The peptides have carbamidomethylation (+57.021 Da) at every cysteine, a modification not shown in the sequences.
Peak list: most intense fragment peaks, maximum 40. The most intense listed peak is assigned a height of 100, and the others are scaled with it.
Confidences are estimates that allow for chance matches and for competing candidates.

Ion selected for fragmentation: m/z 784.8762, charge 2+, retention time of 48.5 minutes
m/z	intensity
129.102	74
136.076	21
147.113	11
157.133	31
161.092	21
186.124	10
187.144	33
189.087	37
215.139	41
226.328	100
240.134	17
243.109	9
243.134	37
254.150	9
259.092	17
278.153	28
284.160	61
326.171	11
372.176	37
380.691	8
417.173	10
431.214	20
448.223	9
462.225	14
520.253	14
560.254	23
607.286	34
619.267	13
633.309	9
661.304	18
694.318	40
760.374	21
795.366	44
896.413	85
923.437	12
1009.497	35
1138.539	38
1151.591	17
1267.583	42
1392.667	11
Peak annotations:
| m/z | ion |
|---|---|
| 278.153 | y2 |
| 520.253 | y4 |
| 607.286 | y5 |
| 694.318 | y6 |
| 795.366 | y7 |
| 896.413 | y8 |
| 1009.497 | y9 |
| 1138.539 | y10 |
| 1267.583 | y11 |
| 189.087 | b2 |
| 431.214 | b4 |
| 560.254 | b5 |
| 284.160 | b3-H2O |
| 161.092 | a2 |
| 187.144 | int. TI-CO |
| 215.139 | int. TI |
| 243.109 | int. NQ |
| 243.134 | int. IE |
| 259.092 | int. EE |
| 372.176 | int. IEE |
| 417.173 | int. SSNQ |
Likeliest peptide: STIEEITTSSNQKM
Match probability: 99%
Calculated mass: 1567.7400 Da | Share of listed intensity explained: 63% | Source protein: Internexin neuronal intermediate filament protein, alpha (Ina, G3V8Q2) | Position in protein: 493-506 | Organism: Rattus norvegicus | Neutral mass: 1567.738 Da

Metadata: The sample analysed here came from Rattus norvegicus. Visual cortex homogenized in 8 M urea, reduced, alkylated, trypsin digested, C18 cleanup; nanoLC on PepMap Neo C18 with Orbitrap Exploris 480, positive mode, DDA (90 min gradient) and DIA (60 min, variable 8 m/z windows). Recorded for this sample: strain: Brown Norway; material: visual cortex; treatment: orchiectomy. Proteins were cut into peptides with trypsin. The mass spectrometer used for acquisition was Orbitrap Exploris 480.